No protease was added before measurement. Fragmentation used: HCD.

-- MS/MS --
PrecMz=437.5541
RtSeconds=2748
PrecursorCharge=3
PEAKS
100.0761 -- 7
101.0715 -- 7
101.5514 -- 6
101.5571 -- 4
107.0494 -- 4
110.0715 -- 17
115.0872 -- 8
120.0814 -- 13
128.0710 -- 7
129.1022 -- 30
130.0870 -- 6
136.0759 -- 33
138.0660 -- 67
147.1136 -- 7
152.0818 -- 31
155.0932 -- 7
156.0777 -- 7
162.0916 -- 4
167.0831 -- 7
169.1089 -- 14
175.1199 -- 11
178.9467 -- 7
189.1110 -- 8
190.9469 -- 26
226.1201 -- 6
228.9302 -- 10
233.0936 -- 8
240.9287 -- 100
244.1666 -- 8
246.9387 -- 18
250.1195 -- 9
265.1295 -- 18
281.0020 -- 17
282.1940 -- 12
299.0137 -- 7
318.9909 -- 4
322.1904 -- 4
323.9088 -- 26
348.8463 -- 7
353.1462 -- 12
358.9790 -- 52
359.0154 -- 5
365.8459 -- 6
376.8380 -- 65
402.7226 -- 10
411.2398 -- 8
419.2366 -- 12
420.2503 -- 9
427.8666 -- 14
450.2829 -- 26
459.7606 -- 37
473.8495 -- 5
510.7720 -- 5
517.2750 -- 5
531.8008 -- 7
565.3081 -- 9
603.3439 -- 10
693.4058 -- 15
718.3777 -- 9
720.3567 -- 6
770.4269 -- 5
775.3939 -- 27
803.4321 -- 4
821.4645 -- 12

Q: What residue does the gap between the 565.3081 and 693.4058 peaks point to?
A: That is a gap of 128.0977, so it matches lysine (K) (residue mass 128.0950).

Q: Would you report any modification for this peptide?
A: No modification to report.

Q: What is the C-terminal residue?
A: Phenylalanine, written F.

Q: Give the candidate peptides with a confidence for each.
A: NYDPQKDKRF [confident, 99%]

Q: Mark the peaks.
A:
y2 322.19
y3 450.28
y4 565.31
y5 693.41
y6 821.46
y6(2+) 411.24
y7(2+) 459.76
y8(2+) 517.28
y6-NH3(2+) 402.72
a2 250.12
Q immonium 101.07
F immonium 120.08
Y immonium 136.08

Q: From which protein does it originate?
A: Large ribosomal subunit protein uL1 (RPL10A, P62906), residues 40 to 49.